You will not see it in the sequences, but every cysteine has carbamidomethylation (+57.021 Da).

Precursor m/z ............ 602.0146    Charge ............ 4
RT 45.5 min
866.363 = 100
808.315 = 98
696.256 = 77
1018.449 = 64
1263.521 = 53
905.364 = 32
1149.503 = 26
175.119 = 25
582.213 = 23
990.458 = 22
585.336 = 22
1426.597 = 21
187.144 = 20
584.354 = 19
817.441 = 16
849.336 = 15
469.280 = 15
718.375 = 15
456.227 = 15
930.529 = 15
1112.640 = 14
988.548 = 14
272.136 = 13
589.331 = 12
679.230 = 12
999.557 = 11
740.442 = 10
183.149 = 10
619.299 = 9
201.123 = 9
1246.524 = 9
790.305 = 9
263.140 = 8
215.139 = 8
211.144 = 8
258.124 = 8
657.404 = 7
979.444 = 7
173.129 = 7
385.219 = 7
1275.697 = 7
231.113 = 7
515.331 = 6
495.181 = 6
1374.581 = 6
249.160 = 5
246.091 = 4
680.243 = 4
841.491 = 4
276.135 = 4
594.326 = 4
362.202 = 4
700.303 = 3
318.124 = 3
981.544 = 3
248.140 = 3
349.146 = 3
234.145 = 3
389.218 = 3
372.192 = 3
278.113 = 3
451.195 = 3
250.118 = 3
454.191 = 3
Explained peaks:
  175.12 y1+
  183.15 int(PL-CO)
  211.14 int(PL)
  246.09 int(MN)
  250.12 int(NY-CO)
  278.11 int(NY)
  318.12 y2-NH3+
  456.23 int(PLMN)
  495.18 y3+
  582.21 y4+
  679.23 y5-NH3+
  696.26 y5+
  790.31 b7-H2O+
  808.32 b7+
  849.34 y7-NH3+
  866.36 y7+
  905.36 b8+
  979.44 y8+
  990.46 a9+
  1018.45 b9+
  1149.50 b10+
  1426.60 b12+
Possible sequences: {"SGHHCTQPLMNYLGINSCCR": "very high, 99%"}
Modifications: only the fixed ones | Chemical formula: C97H153N33O31S4 | Monoisotopic mass: 2404.0293 Da | Precursor mass error: -0.0 ppm | Cleavages seen: 10 of 19 | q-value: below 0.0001 | Observed mass: 2404.029 Da | Residues whose order the peaks leave open: S1-Q7, N11-Y12, G14-I15

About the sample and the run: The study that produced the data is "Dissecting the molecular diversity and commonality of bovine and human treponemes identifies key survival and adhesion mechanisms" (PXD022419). Conditions of this sample: organism: Treponema phagedenis; material: cell pellet. The sample was digested using trypsin. Instrument = Q Exactive.